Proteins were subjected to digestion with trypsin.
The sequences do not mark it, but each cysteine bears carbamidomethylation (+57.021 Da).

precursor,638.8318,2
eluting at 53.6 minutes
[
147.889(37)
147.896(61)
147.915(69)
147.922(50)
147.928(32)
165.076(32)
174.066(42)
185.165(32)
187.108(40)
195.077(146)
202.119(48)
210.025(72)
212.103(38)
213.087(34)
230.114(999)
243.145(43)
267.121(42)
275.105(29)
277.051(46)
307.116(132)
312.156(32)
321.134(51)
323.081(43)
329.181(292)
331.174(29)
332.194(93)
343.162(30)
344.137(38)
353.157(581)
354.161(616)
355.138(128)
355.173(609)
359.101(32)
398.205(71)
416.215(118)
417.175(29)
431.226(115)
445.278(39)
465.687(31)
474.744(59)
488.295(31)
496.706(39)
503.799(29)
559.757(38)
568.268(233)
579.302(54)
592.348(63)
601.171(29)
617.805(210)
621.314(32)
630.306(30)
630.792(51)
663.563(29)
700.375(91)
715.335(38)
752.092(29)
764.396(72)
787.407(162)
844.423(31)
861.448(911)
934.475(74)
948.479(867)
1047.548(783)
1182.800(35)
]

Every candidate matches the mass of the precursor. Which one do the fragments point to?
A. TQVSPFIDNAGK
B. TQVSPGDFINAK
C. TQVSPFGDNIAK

B (TQVSPGDFINAK). Count the b and y ions that match: 9 for A, 12 for B and 10 for C.

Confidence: 0.99
Annotation:
  187.108 internal VS
  202.119 a(2)
  212.103 b(2)-H2O
  213.087 b(2)-NH3
  230.114 b(2)
  312.156 b(3)-NH3
  329.181 b(3)
  332.194 y(3)
  398.205 b(4)-H2O
  416.215 b(4)
  417.175 internal PGDF
  431.226 y(8)(2+)
  445.278 y(4)
  474.744 y(9)(2+)
  579.302 y(11)-H2O(2+)
  592.348 y(5)
  764.396 y(7)
  844.423 y(8)-NH3
  861.448 y(8)
  948.479 y(9)
  1047.548 y(10)